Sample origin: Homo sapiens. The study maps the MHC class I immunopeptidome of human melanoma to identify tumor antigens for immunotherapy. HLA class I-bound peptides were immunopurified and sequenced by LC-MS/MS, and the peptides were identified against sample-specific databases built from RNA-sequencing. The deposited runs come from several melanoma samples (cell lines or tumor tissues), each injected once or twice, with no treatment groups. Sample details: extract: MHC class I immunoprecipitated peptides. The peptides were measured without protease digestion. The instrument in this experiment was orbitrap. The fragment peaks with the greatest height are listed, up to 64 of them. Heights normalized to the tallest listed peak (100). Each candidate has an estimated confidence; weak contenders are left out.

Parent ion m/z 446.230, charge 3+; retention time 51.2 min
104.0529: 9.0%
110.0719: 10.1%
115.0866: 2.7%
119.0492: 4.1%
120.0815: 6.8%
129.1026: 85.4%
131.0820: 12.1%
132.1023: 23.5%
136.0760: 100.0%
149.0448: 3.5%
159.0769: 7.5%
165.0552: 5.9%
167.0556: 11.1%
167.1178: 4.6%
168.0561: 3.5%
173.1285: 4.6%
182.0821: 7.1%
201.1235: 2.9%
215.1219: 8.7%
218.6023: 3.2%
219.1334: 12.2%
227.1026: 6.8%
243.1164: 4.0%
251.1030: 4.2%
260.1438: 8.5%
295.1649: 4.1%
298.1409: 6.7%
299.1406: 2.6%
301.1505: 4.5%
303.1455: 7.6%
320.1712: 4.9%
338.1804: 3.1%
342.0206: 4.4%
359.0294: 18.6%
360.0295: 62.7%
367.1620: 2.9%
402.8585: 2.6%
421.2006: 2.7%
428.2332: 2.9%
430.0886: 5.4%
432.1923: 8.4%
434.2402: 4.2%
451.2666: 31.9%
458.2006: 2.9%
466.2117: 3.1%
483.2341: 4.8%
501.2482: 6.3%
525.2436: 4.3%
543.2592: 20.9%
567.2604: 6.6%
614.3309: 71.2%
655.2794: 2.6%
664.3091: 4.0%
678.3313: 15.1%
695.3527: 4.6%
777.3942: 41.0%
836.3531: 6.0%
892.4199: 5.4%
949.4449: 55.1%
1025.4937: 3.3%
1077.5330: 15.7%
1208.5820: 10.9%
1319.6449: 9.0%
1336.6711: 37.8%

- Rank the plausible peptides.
  KMKGDYYRYL, 0.99

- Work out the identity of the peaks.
  m/z 104.0529: Imm-M
m/z 132.1023: y1
m/z 136.0760: Imm-Y
m/z 243.1164: b2-NH3
m/z 260.1438: b2
m/z 295.1649: y2
m/z 301.1505: internal KGD
m/z 320.1712: internal YR
m/z 428.2332: b4-NH3
m/z 432.1923: internal MKGD
m/z 434.2402: y3-NH3
m/z 451.2666: y3
m/z 483.2341: internal YYR
m/z 543.2592: b5-NH3
m/z 614.3309: y4
m/z 777.3942: y5
m/z 892.4199: y6
m/z 949.4449: y7
m/z 1025.4937: b8-NH3
m/z 1077.5330: y8
m/z 1208.5820: y9
m/z 1336.6711: parent